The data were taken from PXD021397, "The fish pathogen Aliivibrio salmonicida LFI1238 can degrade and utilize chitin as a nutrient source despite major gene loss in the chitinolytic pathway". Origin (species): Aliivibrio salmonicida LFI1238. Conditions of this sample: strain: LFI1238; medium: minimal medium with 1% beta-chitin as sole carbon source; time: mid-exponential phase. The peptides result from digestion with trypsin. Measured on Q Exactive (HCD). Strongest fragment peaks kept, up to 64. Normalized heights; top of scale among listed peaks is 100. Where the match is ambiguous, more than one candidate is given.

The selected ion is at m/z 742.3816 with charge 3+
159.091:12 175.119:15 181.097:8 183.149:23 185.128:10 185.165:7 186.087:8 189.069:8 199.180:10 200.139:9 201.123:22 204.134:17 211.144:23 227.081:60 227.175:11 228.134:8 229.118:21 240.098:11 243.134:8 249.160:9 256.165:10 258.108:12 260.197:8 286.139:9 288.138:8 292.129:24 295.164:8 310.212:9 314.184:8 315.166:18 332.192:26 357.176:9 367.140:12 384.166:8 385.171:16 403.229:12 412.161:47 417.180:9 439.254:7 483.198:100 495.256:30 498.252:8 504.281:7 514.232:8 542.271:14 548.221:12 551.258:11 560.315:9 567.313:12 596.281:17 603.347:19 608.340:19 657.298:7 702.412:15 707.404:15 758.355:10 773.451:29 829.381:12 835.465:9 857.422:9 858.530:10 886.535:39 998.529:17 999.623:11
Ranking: {"MGVEMPIVEQIYQVLYQGK": "99%"}
Modifications: none; Chemical formula: C101H161N23O29S2; Theoretical neutral mass: 2224.1272 Da; Error: -1.9 ppm; Bond coverage: 13 of 18; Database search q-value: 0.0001; Taxon: Aliivibrio salmonicida; Observed mass: 2224.123 Da; Residues the ladder does not order: M1-G2, P6-I7, E9-I11, G18-K19
Fragment assignments:
mz,ion
189.069,b2
204.134,y2
286.139,GVE internal
288.138,b3
310.212,PIV internal
314.184,y3-H2O
315.166,y3-NH3
332.192,y3
357.176,VEQ internal
417.180,b4
439.254,PIVE internal
495.256,y4
504.281,IYQV internal
548.221,b5
567.313,PIVEQ internal
608.340,y5
707.404,y6
758.355,b7
835.465,y7
857.422,b8
998.529,y8
Probably co-isolated: AALLAEQVAIIDALTADYGFR (3+, m/z 741.07): y1 175.119, b3 256.165, y4 542.271, y5 657.298, y7 829.381